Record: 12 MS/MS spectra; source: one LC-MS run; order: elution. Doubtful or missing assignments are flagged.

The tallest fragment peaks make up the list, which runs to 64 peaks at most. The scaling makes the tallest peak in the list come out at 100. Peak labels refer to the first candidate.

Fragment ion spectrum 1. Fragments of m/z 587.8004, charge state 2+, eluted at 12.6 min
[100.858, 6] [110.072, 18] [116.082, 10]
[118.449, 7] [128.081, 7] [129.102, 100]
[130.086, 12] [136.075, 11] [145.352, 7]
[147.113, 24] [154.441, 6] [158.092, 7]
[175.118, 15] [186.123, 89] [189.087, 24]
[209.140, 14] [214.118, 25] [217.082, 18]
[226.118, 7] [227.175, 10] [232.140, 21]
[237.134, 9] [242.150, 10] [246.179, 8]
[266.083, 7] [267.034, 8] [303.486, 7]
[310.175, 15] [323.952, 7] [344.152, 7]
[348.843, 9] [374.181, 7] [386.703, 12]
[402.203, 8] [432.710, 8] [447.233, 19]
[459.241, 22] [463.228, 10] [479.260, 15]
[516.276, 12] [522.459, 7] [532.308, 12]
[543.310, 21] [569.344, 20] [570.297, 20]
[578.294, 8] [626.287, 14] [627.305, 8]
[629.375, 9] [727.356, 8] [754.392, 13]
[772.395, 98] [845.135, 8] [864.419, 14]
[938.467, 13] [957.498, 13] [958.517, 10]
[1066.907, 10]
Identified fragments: 110.072 -> H immonium; 129.102 -> y1-H2O; 130.086 -> y1-NH3; 136.075 -> Y immonium; 147.113 -> y1; 189.087 -> a2; 217.082 -> b2; 310.175 -> y2; 386.703 -> y6 2+; 402.203 -> b4; 432.710 -> b8 2+; 447.233 -> y3; 463.228 -> internal PLDH; 479.260 -> y8 2+; 578.294 -> precursor-H2O 2+; 626.287 -> internal PLDHY; 727.356 -> b7; 754.392 -> y6-H2O; 772.395 -> y6; 864.419 -> b8
Call: SEGKPLDHYK isolated at M+1 - 0.99
Monoisotopic mass: 1172.5826 Da
Share of listed intensity explained: 48%
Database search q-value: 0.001

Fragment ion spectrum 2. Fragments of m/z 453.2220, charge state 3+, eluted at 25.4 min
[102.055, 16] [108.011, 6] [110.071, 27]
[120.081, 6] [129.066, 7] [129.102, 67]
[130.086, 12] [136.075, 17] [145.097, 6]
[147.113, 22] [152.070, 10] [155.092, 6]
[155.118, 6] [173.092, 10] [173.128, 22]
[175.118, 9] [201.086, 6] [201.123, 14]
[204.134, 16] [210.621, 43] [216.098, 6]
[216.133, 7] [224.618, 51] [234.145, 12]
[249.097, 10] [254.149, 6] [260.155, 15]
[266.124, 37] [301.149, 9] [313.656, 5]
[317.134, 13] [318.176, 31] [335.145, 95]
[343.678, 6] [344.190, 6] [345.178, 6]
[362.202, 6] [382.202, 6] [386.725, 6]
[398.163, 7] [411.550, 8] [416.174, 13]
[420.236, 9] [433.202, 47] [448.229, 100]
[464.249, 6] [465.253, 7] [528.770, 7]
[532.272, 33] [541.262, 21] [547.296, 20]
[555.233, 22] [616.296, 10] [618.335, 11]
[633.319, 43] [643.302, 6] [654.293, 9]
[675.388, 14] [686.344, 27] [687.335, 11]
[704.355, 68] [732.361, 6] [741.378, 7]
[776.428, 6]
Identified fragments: nothing assigned
Call: no reliable match

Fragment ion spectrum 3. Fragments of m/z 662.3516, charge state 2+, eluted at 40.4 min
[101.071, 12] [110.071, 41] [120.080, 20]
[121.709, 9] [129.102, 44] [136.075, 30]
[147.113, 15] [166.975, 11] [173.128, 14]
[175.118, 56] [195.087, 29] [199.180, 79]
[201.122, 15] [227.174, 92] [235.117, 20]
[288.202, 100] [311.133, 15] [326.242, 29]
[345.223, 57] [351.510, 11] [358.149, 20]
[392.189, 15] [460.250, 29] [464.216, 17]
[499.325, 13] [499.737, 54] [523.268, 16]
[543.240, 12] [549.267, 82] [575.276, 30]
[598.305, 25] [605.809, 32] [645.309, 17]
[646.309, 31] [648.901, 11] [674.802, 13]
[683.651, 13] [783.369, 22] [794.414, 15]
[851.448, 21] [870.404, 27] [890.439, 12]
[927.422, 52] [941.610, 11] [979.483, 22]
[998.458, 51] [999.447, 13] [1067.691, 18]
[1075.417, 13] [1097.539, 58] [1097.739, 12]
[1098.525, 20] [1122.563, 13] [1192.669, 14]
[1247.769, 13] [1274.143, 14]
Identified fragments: 110.071 -> H immonium; 175.118 -> y1; 199.180 -> a2; 227.174 -> b2; 326.242 -> b3; 345.223 -> y3; 392.189 -> y7 2+; 460.250 -> y4; 464.216 -> y9 2+; 499.737 -> y10 2+; 549.267 -> y11 2+; 575.276 -> y5; 605.809 -> y12 2+; 646.309 -> y6; 783.369 -> y7; 870.404 -> y8; 927.422 -> y9; 979.483 -> b10; 998.458 -> y10; 1097.539 -> y11
Call: IIVAGSHAN[Deamidated]DLGR - 0.99
Monoisotopic mass: 1322.6943 Da
Share of listed intensity explained: 57%
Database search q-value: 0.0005

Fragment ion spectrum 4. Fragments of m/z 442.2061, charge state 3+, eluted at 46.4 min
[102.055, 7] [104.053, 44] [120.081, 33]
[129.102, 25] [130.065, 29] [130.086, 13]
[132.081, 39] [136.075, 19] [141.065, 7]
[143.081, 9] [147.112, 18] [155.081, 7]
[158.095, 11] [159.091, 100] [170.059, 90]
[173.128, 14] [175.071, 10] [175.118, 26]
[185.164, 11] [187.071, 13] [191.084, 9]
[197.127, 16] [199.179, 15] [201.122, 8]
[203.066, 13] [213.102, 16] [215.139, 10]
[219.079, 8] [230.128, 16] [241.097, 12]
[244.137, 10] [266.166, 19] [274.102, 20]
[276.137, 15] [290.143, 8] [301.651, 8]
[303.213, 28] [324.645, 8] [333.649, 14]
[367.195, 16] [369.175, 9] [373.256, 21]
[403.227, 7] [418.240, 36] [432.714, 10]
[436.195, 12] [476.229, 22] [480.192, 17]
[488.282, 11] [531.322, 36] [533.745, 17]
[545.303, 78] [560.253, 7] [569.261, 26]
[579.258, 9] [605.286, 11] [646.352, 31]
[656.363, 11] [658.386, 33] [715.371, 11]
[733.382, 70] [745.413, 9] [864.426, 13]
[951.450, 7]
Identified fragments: 104.053 -> M immonium; 129.102 -> y1-H2O; 130.086 -> y1-NH3; 147.112 -> y1; 159.091 -> W immonium; 175.071 -> internal DS-CO; 187.071 -> internal AD; 191.084 -> internal SM-CO; 203.066 -> internal DS; 219.079 -> internal SM; 230.128 -> a2; 266.166 -> y4 2+; 274.102 -> internal ADS; 303.213 -> y2; 367.195 -> y6 2+; 418.240 -> y3; 432.714 -> y7 2+; 436.195 -> precursor-NH3 3+; 476.229 -> y8 2+; 531.322 -> y4; 533.745 -> y9 2+; 560.253 -> y10-H2O 2+; 569.261 -> y10 2+; 646.352 -> y5; 715.371 -> y6-H2O; 733.382 -> y6; 864.426 -> y7; 951.450 -> y8
Call: WADSMSDIDRK isolated at M+1 - 0.99
Monoisotopic mass: 1322.5925 Da
Share of listed intensity explained: 50%
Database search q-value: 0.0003

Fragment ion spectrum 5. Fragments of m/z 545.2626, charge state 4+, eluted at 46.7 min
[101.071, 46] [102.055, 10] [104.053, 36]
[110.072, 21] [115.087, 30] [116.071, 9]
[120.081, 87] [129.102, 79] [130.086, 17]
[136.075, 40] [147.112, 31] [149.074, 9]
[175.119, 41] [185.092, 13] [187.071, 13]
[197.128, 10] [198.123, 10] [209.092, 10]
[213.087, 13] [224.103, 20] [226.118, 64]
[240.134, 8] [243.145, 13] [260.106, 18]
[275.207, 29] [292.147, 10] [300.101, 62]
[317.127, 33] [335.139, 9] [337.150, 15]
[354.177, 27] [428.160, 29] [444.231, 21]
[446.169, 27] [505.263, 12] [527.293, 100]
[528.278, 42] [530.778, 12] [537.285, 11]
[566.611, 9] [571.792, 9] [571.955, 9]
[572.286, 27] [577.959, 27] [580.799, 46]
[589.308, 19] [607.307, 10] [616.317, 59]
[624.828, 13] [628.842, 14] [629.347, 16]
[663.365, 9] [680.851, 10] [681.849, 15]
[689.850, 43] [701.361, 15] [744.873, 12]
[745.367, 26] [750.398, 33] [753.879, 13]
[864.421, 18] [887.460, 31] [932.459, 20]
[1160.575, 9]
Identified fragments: 101.071 -> Q immonium; 102.055 -> a1; 104.053 -> M immonium; 110.072 -> H immonium; 120.081 -> F immonium; 129.102 -> y1-H2O; 130.086 -> y1-NH3; 147.112 -> y1; 187.071 -> b2; 198.123 -> internal QP-CO; 226.118 -> internal QP; 260.106 -> internal MQ; 275.207 -> y2; 300.101 -> b3-H2O; 317.127 -> internal GMQ; 354.177 -> internal QPQ; 428.160 -> b4-H2O; 444.231 -> y8 2+; 446.169 -> b4; 528.278 -> y10-H2O 2+; 537.285 -> y10 2+; 571.792 -> y11-H2O 2+; 572.286 -> y11-NH3 2+; 577.959 -> y16 3+; 580.799 -> y11 2+; 607.307 -> y12-H2O 2+; 616.317 -> y12 2+; 663.365 -> y6; 680.851 -> y13-H2O 2+; 689.850 -> y13 2+; 744.873 -> y14-H2O 2+; 745.367 -> y14-NH3 2+; 750.398 -> y7; 753.879 -> y14 2+; 887.460 -> y8
Call: EGMQPQQFASSVHSSATEKK isolated at M+1 - 0.99
Monoisotopic mass: 2176.0219 Da
Share of listed intensity explained: 67%
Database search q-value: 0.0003
Protein's organism: Marchantia polymorpha

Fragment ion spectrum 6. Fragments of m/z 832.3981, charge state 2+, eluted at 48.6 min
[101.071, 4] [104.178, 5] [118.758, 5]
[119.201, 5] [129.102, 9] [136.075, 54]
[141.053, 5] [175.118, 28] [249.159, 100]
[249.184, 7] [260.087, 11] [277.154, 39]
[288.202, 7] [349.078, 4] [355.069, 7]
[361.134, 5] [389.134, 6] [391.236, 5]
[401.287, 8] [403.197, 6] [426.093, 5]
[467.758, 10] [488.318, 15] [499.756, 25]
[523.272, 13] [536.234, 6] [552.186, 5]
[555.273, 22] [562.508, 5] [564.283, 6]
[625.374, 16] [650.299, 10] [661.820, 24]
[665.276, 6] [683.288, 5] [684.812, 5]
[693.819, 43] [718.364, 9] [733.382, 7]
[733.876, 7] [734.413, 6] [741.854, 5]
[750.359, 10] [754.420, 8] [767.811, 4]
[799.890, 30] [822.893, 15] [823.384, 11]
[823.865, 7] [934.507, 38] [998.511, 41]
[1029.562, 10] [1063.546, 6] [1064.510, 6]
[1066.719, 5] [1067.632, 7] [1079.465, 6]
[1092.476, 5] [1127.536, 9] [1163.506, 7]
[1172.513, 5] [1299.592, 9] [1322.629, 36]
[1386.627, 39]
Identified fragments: 136.075 -> Y immonium; 175.118 -> y1; 249.159 -> a2; 260.087 -> internal SGD; 277.154 -> b2; 288.202 -> y2; 401.287 -> y3; 403.197 -> b4-H2O; 467.758 -> y8-CH4SO 2+; 488.318 -> y4; 499.756 -> y8 2+; 536.234 -> b5; 555.273 -> y9-H2O 2+; 564.283 -> y9 2+; 625.374 -> y5; 650.299 -> y11 2+; 661.820 -> y12-CH4SO 2+; 665.276 -> b6; 684.812 -> y12-H2O 2+; 693.819 -> y12 2+; 718.364 -> y13-CH4SO 2+; 741.854 -> y13-NH3 2+; 750.359 -> y13 2+; 754.420 -> y6; 799.890 -> precursor-CH4SO 2+; 822.893 -> precursor-H2O 2+; 823.384 -> precursor-NH3 2+; 934.507 -> y8-CH4SO; 998.511 -> y8; 1063.546 -> y9-CH4SO; 1127.536 -> y9; 1299.592 -> y11; 1322.629 -> y12-CH4SO; 1386.627 -> y12
Call: YISGDEPM[Oxidation]EHSLIR isolated at M+1 - 0.95
Monoisotopic mass: 1661.7719 Da
Share of listed intensity explained: 80%
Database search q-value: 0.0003
Protein's organism: Marchantia polymorpha

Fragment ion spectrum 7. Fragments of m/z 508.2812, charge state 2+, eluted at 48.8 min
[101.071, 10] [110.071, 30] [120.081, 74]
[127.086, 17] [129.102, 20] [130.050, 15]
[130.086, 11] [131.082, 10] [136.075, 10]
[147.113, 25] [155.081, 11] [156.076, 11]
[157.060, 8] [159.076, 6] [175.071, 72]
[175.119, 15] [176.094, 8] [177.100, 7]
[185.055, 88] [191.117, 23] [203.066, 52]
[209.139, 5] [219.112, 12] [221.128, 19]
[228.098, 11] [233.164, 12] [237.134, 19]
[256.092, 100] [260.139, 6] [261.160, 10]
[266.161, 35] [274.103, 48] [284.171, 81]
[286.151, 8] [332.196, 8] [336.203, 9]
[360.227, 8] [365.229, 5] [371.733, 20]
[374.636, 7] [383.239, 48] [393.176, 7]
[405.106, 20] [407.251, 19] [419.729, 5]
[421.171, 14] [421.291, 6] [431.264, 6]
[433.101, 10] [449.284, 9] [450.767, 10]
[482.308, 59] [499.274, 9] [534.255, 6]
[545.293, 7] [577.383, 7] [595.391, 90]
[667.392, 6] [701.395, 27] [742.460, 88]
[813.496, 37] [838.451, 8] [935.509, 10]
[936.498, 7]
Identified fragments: 110.071 -> H immonium; 120.081 -> F immonium; 129.102 -> y1-H2O; 130.086 -> y1-NH3; 131.082 -> internal SA-CO; 147.113 -> y1; 159.076 -> internal SA; 175.071 -> a2; 185.055 -> b2-H2O; 191.117 -> internal AF-CO; 203.066 -> b2; 209.139 -> internal VH-CO; 219.112 -> internal AF; 233.164 -> internal FL-CO; 237.134 -> internal VH; 256.092 -> b3-H2O; 261.160 -> internal FL; 266.161 -> y2-H2O; 274.103 -> b3; 284.171 -> y2; 332.196 -> internal AFL; 336.203 -> internal VVH; 360.227 -> internal FLV; 365.229 -> y3-H2O; 371.733 -> y6 2+; 383.239 -> y3; 393.176 -> a4; 407.251 -> y7 2+; 421.171 -> b4; 431.264 -> internal AFLV; 449.284 -> internal LVVH; 450.767 -> y8 2+; 482.308 -> y4; 499.274 -> precursor-H2O 2+; 534.255 -> b5; 595.391 -> y5; 742.460 -> y6; 813.496 -> y7
Call: DSAFLVVHK - 0.99
Monoisotopic mass: 1014.5498 Da
Share of listed intensity explained: 81%
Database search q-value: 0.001

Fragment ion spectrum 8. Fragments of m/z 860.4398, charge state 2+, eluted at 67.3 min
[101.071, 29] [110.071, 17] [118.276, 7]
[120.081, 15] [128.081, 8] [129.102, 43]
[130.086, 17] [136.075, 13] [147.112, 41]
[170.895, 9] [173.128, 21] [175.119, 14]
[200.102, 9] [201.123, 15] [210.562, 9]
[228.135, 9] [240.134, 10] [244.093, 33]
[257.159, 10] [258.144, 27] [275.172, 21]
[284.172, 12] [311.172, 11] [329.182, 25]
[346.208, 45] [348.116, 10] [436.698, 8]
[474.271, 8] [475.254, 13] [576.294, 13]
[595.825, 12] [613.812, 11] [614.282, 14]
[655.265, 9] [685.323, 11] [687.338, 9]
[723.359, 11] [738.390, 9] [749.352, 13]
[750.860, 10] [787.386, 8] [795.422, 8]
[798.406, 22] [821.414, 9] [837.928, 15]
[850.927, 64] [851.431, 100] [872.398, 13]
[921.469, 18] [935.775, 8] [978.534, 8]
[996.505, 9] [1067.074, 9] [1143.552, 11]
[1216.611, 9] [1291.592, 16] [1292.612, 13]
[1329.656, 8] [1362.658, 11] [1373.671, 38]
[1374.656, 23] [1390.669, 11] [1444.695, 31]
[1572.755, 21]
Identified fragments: 101.071 -> Q immonium; 120.081 -> F immonium; 129.102 -> y1-H2O; 130.086 -> y1-NH3; 147.112 -> y1; 200.102 -> internal AQ; 228.135 -> internal NI; 244.093 -> b2; 257.159 -> y2-H2O; 258.144 -> y2-NH3; 275.172 -> y2; 329.182 -> a3; 346.208 -> y3; 475.254 -> y4; 576.294 -> y5; 595.825 -> y10 2+; 613.812 -> b11-H2O 2+; 685.323 -> b6; 687.338 -> b12 2+; 723.359 -> y6; 738.390 -> y13 2+; 795.422 -> y14 2+; 798.406 -> b7; 850.927 -> precursor-H2O 2+; 851.431 -> precursor-NH3 2+; 921.469 -> y8; 996.505 -> b9; 1143.552 -> b10; 1373.671 -> b12; 1444.695 -> b13; 1572.755 -> b14
Call: ENIGDRLPTFTEAQK isolated at M+1 - 0.99
Monoisotopic mass: 1717.8635 Da
Share of listed intensity explained: 66%
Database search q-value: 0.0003

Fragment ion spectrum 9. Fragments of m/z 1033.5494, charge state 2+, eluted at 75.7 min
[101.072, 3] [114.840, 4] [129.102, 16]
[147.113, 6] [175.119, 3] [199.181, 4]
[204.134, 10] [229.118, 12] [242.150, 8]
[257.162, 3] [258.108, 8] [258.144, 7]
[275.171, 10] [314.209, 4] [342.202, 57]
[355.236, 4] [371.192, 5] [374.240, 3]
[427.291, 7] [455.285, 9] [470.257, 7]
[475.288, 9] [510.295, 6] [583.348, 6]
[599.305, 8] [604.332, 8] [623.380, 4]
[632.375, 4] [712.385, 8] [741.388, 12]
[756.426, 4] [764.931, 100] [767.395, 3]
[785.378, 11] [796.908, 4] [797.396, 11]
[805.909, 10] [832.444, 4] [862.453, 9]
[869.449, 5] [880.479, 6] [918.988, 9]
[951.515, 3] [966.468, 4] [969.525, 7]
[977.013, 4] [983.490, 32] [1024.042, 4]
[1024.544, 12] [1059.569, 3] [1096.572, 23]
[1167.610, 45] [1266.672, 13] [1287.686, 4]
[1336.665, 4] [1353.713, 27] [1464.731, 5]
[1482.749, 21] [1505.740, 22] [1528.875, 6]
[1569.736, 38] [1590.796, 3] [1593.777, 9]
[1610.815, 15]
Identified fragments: 101.072 -> Q immonium; 129.102 -> y1-H2O; 147.113 -> y1; 229.118 -> b2; 242.150 -> internal IQ; 257.162 -> y2-H2O; 258.108 -> internal QE; 258.144 -> y2-NH3; 275.171 -> y2; 314.209 -> a3; 342.202 -> b3; 355.236 -> internal LIQ; 371.192 -> internal IQE; 427.291 -> a4; 455.285 -> b4; 470.257 -> internal DLIQ; 475.288 -> y4; 583.348 -> b5; 604.332 -> y5; 712.385 -> b6; 741.388 -> y6; 796.908 -> y14-H2O 2+; 797.396 -> y14-NH3 2+; 805.909 -> y14 2+; 862.453 -> y15 2+; 869.449 -> y7; 880.479 -> b8-H2O; 918.988 -> y16 2+; 951.515 -> b9-H2O; 966.468 -> y8-NH3; 969.525 -> b9; 983.490 -> y8; 1024.042 -> precursor-H2O 2+; 1024.544 -> precursor-NH3 2+; 1096.572 -> y9; 1167.610 -> y10; 1266.672 -> y11; 1353.713 -> y12; 1464.731 -> y13-H2O; 1482.749 -> y13; 1590.796 -> b14; 1593.777 -> y14-NH3; 1610.815 -> y14
Call: IDLIQESVAINQHESIQK isolated at M+1 - 0.99
Monoisotopic mass: 2064.0851 Da
Share of listed intensity explained: 66%
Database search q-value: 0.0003

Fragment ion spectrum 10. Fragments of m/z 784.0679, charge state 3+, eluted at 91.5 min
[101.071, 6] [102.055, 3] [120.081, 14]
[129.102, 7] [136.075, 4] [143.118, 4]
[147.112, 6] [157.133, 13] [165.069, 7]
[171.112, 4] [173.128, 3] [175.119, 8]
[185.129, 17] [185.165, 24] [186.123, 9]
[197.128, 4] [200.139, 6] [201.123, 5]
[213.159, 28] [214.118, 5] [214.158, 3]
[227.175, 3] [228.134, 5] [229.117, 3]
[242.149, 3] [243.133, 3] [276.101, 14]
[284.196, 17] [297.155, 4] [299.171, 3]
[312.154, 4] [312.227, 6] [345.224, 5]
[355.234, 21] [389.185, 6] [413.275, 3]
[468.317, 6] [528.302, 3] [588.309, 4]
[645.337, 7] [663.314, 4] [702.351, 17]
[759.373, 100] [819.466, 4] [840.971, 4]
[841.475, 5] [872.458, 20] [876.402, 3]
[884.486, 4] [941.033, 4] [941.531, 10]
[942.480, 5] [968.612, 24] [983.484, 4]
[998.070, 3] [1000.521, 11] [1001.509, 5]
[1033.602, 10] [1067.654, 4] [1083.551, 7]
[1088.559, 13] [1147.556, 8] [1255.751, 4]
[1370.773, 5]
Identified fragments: 101.071 -> Q immonium; 102.055 -> E immonium; 120.081 -> F immonium; 143.118 -> internal IG-CO; 171.112 -> internal IG; 173.128 -> internal VT-CO; 175.119 -> y1; 185.165 -> a2; 201.123 -> internal VT; 213.159 -> b2; 228.134 -> internal IGG; 229.117 -> internal DL; 242.149 -> internal QI; 243.133 -> internal LE; 276.101 -> internal M[Oxidation]Q; 299.171 -> internal QIG; 312.227 -> b3; 345.224 -> y3; 389.185 -> internal IM[Oxidation]Q; 413.275 -> b4; 528.302 -> b5; 588.309 -> y6; 645.337 -> y7; 702.351 -> y8; 759.373 -> y9; 872.458 -> y10; 983.484 -> y11-NH3; 1000.521 -> y11; 1083.551 -> y12-CH4SO; 1088.559 -> b10; 1147.556 -> y12
Call: IVVTDLEGNFIM[Oxidation]QIGGGGGEGLR isolated at M+2 - 0.70; IVVTDLEGN[Deamidated]FIM[Oxidation]QIGGGGGEGLR isolated at M+1 - 0.25
The 1 Da shift has two readings: isotope or deamidation.

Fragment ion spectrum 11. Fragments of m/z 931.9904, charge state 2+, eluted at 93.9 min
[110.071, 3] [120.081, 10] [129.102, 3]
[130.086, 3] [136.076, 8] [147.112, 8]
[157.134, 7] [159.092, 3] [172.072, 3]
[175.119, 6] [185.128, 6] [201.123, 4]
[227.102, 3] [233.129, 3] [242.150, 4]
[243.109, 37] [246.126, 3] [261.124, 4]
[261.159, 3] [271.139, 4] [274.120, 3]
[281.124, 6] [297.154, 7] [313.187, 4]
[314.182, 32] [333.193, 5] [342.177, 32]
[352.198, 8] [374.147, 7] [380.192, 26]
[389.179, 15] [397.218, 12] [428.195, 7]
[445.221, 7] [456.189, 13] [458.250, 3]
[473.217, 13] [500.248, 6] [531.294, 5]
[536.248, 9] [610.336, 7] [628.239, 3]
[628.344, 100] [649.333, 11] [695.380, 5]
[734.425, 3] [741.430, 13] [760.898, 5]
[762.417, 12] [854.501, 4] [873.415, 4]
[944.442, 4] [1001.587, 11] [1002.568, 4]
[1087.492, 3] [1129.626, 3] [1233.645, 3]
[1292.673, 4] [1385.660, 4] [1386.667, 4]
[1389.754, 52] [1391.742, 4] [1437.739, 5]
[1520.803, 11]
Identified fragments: 120.081 -> F immonium; 129.102 -> y1-H2O; 130.086 -> y1-NH3; 136.076 -> Y immonium; 147.112 -> y1; 159.092 -> W immonium; 172.072 -> internal GN; 233.129 -> internal PY-CO; 243.109 -> b3; 261.124 -> internal PY; 261.159 -> internal FI; 271.139 -> internal GNV; 314.182 -> a4; 333.193 -> y2; 342.177 -> b4; 389.179 -> internal PYQ; 445.221 -> a5; 456.189 -> b5-NH3; 473.217 -> b5; 531.294 -> y4; 536.248 -> internal PYQF; 610.336 -> y5-H2O; 628.344 -> y5; 649.333 -> internal PYQFI; 695.380 -> y11 2+; 741.430 -> y6; 760.898 -> y12 2+; 762.417 -> internal PYQFIL; 854.501 -> y7; 1001.587 -> y8; 1129.626 -> y9; 1389.754 -> y11; 1520.803 -> y12
Call: AGNVMPYQFILPPTWK isolated at M+1 - 0.99
Monoisotopic mass: 1860.9597 Da
Share of listed intensity explained: 73%
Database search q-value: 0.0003
Protein's organism: Marchantia polymorpha

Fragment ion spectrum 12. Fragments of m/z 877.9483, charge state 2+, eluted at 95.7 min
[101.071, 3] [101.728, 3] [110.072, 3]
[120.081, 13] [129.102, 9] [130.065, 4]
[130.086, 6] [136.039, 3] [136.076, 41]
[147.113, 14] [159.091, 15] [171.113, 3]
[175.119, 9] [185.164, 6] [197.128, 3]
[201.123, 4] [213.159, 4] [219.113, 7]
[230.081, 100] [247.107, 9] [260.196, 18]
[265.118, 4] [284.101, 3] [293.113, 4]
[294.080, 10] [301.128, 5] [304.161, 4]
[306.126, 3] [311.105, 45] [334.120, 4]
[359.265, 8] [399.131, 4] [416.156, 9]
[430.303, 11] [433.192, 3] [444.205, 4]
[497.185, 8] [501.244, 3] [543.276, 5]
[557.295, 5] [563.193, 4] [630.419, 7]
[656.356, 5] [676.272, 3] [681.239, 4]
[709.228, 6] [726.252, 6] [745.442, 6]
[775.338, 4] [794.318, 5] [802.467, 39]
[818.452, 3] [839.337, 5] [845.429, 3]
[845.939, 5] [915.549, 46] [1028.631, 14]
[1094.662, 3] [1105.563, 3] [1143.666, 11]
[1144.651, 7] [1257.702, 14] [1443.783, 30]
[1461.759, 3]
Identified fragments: 129.102 -> y1-H2O; 130.086 -> y1-NH3; 136.076 -> Y immonium; 147.113 -> y1; 159.091 -> W immonium; 171.113 -> internal IG; 185.164 -> internal VL-CO; 201.123 -> internal TV; 213.159 -> internal VL; 247.107 -> b2-CH4SO; 260.196 -> y2; 301.128 -> internal WN; 306.126 -> internal M[Oxidation]W-CO; 311.105 -> b2; 334.120 -> internal M[Oxidation]W; 359.265 -> y3; 416.156 -> internal WND; 430.303 -> y4; 497.185 -> b3; 563.193 -> internal M[Oxidation]WND; 630.419 -> y6; 709.228 -> b5-NH3; 726.252 -> b5; 745.442 -> y7; 775.338 -> b6-CH4SO; 802.467 -> y8; 839.337 -> b6; 915.549 -> y9; 1028.631 -> y10; 1143.666 -> y11; 1257.702 -> y12; 1443.783 -> y13
Call: YM[Oxidation]WNDIIGDTVAVLK isolated at M+1 - 0.99
Monoisotopic mass: 1752.8757 Da
Share of listed intensity explained: 63%
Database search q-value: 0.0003

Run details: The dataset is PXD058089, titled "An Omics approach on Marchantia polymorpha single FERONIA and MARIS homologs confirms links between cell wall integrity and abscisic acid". Species sampled: Marchantia polymorpha. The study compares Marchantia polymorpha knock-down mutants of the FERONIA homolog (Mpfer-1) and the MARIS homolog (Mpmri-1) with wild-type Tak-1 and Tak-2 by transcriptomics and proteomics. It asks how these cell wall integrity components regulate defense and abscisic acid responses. Recorded for this sample: run type: fraction series; material: thallus with rhizoids; pooled conditions: Tak-1, Tak-2, Mpfer-1, Mpmri-1; extract: strong cation exchange fractionation; fraction: SCX fraction 8. Digest: trypsin. Spectra were recorded on Q Exactive Plus using HCD fragmentation.